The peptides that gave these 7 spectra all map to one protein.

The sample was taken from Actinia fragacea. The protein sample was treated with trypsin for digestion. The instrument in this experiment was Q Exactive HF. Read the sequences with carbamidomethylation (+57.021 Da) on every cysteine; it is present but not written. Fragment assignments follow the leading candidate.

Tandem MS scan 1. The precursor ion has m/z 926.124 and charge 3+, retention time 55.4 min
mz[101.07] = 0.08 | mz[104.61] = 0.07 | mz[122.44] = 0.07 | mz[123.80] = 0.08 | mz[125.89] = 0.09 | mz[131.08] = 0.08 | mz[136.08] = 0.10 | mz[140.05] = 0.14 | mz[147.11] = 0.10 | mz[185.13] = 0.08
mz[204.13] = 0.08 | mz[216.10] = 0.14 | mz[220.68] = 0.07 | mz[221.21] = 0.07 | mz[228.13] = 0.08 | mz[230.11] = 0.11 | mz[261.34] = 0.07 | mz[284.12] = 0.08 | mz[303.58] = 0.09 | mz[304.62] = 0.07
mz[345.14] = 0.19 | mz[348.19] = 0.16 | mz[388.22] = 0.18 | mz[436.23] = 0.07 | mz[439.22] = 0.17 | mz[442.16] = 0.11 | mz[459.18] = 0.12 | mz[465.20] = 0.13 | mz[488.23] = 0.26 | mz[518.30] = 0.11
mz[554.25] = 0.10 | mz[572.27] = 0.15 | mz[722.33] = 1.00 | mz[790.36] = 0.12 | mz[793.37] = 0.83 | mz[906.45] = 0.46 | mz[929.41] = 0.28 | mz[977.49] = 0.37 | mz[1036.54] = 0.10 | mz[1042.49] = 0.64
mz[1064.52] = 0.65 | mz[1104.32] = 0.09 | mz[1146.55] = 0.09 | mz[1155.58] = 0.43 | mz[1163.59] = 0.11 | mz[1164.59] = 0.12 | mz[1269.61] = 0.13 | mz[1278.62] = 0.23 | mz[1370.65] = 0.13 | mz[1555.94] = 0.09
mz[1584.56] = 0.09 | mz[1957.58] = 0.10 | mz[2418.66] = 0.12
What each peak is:
101.07 a2
136.08 Imm-Y
147.11 y1
185.13 internal AI
216.10 internal NT
228.13 internal LN
230.11 b3
284.12 internal PAD
345.14 internal TQD
436.23 internal HNAI
439.22 y3
459.18 internal NTQD
465.20 b9++
554.25 y4
722.33 y6
793.37 y7
906.45 y8
929.41 b9
977.49 y9
1042.49 b10
1064.52 y10
1146.55 y11-NH3
1155.58 b11
1163.59 y11
1164.59 y11 isotope
1269.61 b12
1278.62 y12
1370.65 b13
Best candidate: GATTFEHNAILNTQDVSAIAPADYEK, probability 0.99

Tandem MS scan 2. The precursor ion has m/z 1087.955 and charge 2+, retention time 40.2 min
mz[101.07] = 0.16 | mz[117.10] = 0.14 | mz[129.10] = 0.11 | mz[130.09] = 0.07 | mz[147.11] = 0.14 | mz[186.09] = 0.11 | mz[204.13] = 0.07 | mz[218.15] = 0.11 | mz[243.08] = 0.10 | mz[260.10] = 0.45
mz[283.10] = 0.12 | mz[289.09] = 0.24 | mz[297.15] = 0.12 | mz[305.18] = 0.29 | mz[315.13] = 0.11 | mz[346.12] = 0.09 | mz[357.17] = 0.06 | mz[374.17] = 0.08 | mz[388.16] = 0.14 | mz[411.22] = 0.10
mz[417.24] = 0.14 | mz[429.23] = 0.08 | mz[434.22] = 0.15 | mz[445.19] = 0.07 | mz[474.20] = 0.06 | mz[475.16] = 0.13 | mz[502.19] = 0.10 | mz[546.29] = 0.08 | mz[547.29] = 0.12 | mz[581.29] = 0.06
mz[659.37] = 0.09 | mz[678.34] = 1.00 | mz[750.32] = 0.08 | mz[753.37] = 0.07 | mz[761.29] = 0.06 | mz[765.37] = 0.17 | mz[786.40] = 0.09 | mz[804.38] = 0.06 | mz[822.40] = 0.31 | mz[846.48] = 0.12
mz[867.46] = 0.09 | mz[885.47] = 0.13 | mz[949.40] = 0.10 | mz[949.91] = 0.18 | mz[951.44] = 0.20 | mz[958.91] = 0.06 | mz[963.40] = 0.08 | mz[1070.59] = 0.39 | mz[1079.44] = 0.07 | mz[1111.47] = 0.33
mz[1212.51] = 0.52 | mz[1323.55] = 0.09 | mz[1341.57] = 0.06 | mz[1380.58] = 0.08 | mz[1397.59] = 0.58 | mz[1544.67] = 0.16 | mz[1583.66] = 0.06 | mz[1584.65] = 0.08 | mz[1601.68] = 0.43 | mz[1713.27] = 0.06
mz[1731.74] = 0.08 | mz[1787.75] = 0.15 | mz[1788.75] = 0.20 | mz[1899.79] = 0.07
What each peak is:
101.07 Imm-Q
129.10 y1-H2O
130.09 y1-NH3
147.11 y1
186.09 internal QG
218.15 y2
260.10 b2
289.09 internal CQ
305.18 y3
315.13 internal QGE
346.12 internal CQG
374.17 internal PFE
388.16 b3
434.22 y4
445.19 b4
475.16 internal CQGE
581.29 y5
678.34 y6
761.29 b7-NH3
765.37 y7
804.38 y8-H2O
822.40 y8
949.40 y18-H2O++
949.91 y18-H2O++ isotope
951.44 y9
963.40 b9
1079.44 p-NH3++
1111.47 y10
1212.51 y11
1323.55 y12-NH3
1380.58 y13-NH3
1397.59 y13
1544.67 y14
1584.65 y15-NH3
1601.68 y15
1787.75 y17
1788.75 y17 isotope
Best candidate: VCQGEGFGQTCEGSPFESAK, probability 0.99

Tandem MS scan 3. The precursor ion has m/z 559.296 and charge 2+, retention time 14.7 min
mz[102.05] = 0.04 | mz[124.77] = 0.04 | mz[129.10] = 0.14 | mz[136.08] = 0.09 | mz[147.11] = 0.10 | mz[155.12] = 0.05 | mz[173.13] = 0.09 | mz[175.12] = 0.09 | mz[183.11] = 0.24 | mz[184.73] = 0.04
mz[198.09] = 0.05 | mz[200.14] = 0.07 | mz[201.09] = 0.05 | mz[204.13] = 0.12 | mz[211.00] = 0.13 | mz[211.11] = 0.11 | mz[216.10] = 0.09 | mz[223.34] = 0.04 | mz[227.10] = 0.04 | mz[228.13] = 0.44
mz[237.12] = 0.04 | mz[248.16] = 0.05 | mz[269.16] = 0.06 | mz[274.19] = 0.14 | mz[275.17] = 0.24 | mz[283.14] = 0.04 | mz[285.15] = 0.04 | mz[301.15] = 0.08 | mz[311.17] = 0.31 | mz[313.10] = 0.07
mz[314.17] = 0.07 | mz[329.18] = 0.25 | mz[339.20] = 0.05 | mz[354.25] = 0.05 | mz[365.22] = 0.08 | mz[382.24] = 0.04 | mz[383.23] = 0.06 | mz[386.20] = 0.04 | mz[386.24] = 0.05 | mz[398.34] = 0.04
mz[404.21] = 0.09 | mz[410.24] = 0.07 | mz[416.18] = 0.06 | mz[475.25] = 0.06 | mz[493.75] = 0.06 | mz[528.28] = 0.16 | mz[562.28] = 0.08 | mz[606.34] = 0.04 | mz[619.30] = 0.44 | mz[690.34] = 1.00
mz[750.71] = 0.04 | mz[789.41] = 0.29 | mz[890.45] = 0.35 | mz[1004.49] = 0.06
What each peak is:
102.05 Imm-E
129.10 y1-H2O
147.11 y1
198.09 internal NT-H2O
200.14 a2
201.09 internal AE
204.13 y2
211.11 b2-NH3
216.10 internal NT
228.13 b2
275.17 y3
301.15 y7-H2O++
311.17 b3-H2O
329.18 b3
386.20 y4-H2O
404.21 y4
410.24 b4-H2O
475.25 y5
493.75 y11-H2O++
562.28 y6
619.30 y7
690.34 y8
789.41 y9
890.45 y10
1004.49 y11
Best candidate: LNTVAGSAEAGK, probability 0.99

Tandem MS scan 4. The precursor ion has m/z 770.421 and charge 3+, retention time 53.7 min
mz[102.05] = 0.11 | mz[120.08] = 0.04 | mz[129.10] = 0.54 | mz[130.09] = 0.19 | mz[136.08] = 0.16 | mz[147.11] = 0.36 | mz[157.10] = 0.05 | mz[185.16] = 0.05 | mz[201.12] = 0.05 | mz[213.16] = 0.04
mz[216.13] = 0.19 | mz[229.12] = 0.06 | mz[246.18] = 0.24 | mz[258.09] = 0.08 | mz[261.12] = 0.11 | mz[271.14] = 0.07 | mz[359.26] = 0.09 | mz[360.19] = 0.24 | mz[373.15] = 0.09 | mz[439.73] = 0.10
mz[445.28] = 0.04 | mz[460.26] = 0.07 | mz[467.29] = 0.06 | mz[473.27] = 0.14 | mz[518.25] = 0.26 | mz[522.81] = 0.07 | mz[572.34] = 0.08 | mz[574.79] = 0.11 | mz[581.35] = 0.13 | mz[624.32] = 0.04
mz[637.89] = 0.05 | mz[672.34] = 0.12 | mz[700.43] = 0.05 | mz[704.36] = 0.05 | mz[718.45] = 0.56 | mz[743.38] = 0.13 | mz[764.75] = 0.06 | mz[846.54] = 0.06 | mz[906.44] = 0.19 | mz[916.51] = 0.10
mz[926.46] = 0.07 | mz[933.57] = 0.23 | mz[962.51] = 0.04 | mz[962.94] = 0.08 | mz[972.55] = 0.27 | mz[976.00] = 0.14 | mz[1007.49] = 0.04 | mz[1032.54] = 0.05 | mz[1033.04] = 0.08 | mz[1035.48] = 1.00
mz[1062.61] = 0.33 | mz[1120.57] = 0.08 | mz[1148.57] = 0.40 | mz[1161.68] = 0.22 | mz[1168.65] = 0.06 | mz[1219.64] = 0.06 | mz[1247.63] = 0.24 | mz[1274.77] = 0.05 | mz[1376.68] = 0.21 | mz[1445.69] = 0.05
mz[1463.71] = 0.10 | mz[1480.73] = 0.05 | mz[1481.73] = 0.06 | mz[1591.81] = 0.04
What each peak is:
102.05 Imm-E
120.08 Imm-F
129.10 a2
130.09 y1-NH3
136.08 Imm-Y
147.11 y1
157.10 b2
185.16 internal IV-CO
201.12 internal VE-CO
213.16 internal IV
216.13 internal SK
229.12 internal VE
246.18 y2
261.12 internal PY
359.26 y3
360.19 internal PYV
460.26 b4
467.29 y8++
473.27 internal PYVI
518.25 b9++
522.81 y9-H2O++
572.34 y10-H2O++
574.79 b10++
581.35 y10++
624.32 b11++
637.89 y11++
672.34 b6
718.45 y6
743.38 b7
764.75 p-NH3+++
846.54 y7
906.44 b8
926.46 b16++
933.57 y8
976.00 b17++
1007.49 a9
1032.54 b18++
1033.04 b18++ isotope
1035.48 b9
1062.61 y9
1120.57 a10
1148.57 b10
1161.68 y10
1219.64 a11
1247.63 b11
1274.77 y11
1376.68 b12
1445.69 b13-H2O
1463.71 b13
1591.81 b14
Best candidate: VGFRPDAYEIVESKPYVIVK, probability 0.99

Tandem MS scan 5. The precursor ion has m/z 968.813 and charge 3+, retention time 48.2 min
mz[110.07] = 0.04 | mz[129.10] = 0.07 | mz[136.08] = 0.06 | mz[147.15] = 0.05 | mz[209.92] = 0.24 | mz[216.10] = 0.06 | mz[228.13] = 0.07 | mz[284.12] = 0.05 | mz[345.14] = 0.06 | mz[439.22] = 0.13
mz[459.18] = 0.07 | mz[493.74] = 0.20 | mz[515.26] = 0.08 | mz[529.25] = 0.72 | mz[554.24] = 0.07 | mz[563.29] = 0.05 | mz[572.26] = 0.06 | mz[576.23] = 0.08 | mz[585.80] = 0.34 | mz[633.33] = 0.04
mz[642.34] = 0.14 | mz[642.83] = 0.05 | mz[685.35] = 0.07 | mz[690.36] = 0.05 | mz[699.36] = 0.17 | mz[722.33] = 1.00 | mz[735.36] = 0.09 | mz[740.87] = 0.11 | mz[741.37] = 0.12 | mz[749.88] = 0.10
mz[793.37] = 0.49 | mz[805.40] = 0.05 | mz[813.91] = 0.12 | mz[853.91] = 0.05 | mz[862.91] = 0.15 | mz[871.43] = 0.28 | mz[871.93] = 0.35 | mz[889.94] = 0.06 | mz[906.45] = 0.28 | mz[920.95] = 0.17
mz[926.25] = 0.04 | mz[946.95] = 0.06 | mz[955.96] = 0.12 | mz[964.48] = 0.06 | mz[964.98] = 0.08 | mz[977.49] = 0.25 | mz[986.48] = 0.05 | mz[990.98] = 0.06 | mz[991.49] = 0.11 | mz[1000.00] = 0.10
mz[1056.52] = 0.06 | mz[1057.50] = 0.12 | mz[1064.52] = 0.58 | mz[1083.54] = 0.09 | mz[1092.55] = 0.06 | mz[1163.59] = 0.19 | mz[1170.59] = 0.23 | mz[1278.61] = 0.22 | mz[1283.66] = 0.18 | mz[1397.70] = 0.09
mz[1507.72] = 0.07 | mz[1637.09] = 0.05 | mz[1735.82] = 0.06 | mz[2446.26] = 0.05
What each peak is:
110.07 Imm-H
129.10 y1-H2O
136.08 Imm-Y
216.10 internal NT
228.13 internal LN
284.12 internal PAD
345.14 internal TQD
439.22 y3
459.18 internal NTQD
493.74 b9++
529.25 b10++
554.24 y4
576.23 internal PADYE
585.80 b11++
633.33 b12-H2O++
642.34 b12++
690.36 b13-H2O++
699.36 b13++
722.33 y6
735.36 b7
740.87 b14-H2O++
741.37 b14-NH3++
749.88 b14++
793.37 y7
805.40 b15-NH3++
813.91 b15++
862.91 b16-NH3++
871.43 b16++
871.93 b16++ isotope
906.45 y8
920.95 b17++
955.96 b18-NH3++
964.48 b18++
964.98 b18++ isotope
977.49 y9
990.98 b19-H2O++
991.49 b19-NH3++
1000.00 b19++
1057.50 b10
1064.52 y10
1083.54 b21-NH3++
1163.59 y11
1170.59 b11
1278.61 y12
1283.66 b12
1397.70 b13
1507.72 y14
Best candidate: KGATTFEHNAILNTQDVSAIAPADYEK, probability 0.99

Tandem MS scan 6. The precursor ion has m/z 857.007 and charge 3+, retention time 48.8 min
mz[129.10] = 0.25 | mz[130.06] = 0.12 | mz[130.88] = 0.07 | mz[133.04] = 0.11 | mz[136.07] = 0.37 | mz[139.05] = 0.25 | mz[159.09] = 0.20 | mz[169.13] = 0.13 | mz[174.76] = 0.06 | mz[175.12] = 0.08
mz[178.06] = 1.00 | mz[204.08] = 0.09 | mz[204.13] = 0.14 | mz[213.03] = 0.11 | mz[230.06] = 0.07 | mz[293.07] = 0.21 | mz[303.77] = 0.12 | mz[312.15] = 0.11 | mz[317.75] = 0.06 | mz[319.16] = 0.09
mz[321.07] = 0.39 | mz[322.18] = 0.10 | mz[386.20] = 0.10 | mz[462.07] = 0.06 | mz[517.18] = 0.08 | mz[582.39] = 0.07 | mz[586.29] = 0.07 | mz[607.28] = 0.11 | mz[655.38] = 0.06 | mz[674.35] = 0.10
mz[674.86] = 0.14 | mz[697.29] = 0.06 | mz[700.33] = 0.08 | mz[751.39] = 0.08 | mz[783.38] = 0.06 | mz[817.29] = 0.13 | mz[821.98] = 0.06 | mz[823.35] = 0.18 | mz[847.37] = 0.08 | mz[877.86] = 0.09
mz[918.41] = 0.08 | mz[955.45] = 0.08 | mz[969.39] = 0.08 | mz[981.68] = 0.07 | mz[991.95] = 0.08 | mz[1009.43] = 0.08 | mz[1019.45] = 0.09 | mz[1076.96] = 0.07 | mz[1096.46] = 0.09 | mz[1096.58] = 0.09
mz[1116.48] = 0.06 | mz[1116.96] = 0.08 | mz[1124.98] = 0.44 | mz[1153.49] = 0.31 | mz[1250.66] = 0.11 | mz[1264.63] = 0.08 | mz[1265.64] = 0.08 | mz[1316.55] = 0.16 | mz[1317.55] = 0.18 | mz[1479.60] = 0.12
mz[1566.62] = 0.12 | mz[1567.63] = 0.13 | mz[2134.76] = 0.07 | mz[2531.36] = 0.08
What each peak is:
129.10 y1-H2O
133.04 a1
136.07 Imm-Y
159.09 Imm-W
204.13 y2
293.07 a2
312.15 internal PVD
319.16 y3
321.07 b2
517.18 b4
607.28 y5
817.29 b7
823.35 y7
969.39 y16++
1009.43 y8
1096.46 y9
1116.48 y19-NH3++
1124.98 y19++
1153.49 y10
1316.55 y11
1317.55 y11 isotope
1479.60 y12
1566.62 y13
1567.63 y13 isotope
Best candidate: CCPVDGQWSYYGSWSECKDGK, probability 0.90

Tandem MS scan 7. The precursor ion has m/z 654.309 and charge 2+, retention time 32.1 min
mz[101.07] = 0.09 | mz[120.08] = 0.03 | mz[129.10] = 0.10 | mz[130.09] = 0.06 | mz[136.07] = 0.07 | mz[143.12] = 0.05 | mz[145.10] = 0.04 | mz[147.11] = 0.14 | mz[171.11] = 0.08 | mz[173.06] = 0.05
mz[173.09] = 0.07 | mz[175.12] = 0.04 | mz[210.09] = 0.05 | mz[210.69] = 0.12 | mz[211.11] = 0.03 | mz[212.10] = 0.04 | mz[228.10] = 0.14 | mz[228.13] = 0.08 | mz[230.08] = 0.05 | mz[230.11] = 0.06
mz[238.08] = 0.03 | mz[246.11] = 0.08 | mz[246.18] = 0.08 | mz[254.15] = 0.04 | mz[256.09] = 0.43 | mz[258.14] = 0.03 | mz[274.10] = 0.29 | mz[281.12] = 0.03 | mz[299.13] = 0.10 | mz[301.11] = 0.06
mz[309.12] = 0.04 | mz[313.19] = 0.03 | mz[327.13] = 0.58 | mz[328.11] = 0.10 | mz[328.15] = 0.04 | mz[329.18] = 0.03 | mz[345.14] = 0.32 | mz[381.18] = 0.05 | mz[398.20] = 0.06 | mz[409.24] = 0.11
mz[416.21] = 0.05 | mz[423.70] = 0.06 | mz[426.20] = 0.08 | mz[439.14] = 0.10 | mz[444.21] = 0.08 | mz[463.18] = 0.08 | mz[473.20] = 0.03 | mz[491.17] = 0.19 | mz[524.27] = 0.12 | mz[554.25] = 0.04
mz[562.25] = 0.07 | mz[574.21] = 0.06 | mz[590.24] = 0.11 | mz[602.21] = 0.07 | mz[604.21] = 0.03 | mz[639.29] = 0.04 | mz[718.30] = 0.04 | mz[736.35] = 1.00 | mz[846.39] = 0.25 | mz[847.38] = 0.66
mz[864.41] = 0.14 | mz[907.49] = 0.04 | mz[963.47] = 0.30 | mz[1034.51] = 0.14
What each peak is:
101.07 Imm-Q
129.10 y1-H2O
130.09 y1-NH3
136.07 Imm-Y
143.12 internal AV-CO
145.10 internal TA-CO
147.11 y1
171.11 internal AV
173.06 b2
173.09 internal TA
212.10 internal GTA-H2O
228.13 internal VQ
230.11 internal GTA
246.11 a3
246.18 y2
256.09 b3-H2O
274.10 b3
327.13 b4-H2O
328.11 internal PDD
329.18 internal GTAV
345.14 b4
409.24 y3
416.21 a5
423.70 y7-H2O++
426.20 b5-H2O
444.21 b5
491.17 internal PDDY
524.27 y4
554.25 b6-H2O
590.24 internal PDDYV
639.29 y5
736.35 y6
846.39 y7-H2O
847.38 y7-NH3
864.41 y7
963.47 y8
1034.51 y9
Best candidate: DGTAVQPDDYVK, probability 0.99

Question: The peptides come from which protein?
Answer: Uncharacterized protein LOC116303960 (LOC116303960, A0A6P8IT64, Actinia tenebrosa).